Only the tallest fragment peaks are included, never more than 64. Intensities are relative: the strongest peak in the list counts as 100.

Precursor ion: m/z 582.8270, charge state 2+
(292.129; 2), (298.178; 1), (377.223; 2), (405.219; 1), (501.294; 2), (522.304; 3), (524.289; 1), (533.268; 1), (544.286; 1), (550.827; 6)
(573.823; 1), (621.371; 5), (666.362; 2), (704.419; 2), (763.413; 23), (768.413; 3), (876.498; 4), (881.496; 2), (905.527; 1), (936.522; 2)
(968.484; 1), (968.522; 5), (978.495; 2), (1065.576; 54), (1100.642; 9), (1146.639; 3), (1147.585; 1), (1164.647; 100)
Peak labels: internal PSL 298.178 | y4 522.304 | y9-H2O^2+ 524.289 | b5 544.286 | precursor-CH4SO^2+ 550.827 | precursor-H2O^2+ 573.823 | y5 621.371 | y6 768.413 | y7 881.496 | y8 968.522 | y9 1065.576 | precursor 1164.647
Plausible peptides:
1. VPSLM[Oxidation]VSFLR | 99%
Elemental formula: C53H89N13O14S | Taxon: Bos taurus | Observed mass: 1163.639 Da

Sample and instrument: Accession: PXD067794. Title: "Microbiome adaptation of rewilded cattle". Derived from Bos taurus. Recorded for this sample: material: feces; setting: rewilded free-ranging herd, forest and coastal foraging; extract: microbial cell protein, in-gel tryptic digest. Proteins were digested with trypsin. The spectra were recorded on timsTOF Pro.